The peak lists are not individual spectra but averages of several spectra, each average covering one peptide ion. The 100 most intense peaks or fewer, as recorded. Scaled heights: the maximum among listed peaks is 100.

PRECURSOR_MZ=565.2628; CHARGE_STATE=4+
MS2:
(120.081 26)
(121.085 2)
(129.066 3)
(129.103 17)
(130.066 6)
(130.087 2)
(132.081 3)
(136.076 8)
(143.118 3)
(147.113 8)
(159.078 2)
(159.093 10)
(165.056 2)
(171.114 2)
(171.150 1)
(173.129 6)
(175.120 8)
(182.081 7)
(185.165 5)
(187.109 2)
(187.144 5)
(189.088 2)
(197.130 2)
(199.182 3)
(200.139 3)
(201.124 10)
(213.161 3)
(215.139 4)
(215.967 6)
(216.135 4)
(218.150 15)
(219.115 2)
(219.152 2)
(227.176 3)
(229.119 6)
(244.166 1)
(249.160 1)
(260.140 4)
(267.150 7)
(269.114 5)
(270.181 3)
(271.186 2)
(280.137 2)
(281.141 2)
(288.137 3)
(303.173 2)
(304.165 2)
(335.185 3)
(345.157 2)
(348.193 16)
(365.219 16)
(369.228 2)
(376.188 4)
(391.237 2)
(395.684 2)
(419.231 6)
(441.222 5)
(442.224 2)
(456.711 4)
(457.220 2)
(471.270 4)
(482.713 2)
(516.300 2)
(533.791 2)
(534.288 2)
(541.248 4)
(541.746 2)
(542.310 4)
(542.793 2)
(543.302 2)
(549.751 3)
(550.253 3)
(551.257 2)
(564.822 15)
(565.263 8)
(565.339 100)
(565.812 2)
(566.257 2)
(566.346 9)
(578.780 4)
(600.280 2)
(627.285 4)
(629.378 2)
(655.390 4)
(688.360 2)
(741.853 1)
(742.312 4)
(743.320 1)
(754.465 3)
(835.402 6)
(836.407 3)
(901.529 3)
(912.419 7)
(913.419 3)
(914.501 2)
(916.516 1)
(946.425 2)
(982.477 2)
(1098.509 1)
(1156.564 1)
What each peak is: y1 +R (175.120), y2 +E (304.165), y3 +H (441.222), y5 +AD (627.285), y6 +D (742.312), y8 +GL (912.419), y8²⁺ (456.711), y9 +W (1098.509), y9²⁺ (549.751), y10²⁺ +T (600.280), b2 +SK (216.135), b5²⁺ +PM[+15.9949]D (288.137), b8 +GWQ (946.425), y9-NH3²⁺ (541.248), prec⁴⁺ (565.263), immonium W (159.093), y3 M+1 (442.224), y8²⁺ M+1 (457.220), y9-NH3²⁺ M+1 (541.746), y9²⁺ M+1 (550.253), y6 M+1 (743.320), y8 M+1 (913.419)
Sequences that fit:
1) SKPM[+15.9949]DGWQITWGLDADHER, probability 98%
Matched intensity: 16%

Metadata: Sample source (organism): Escherichia coli. Fragmented by HCD.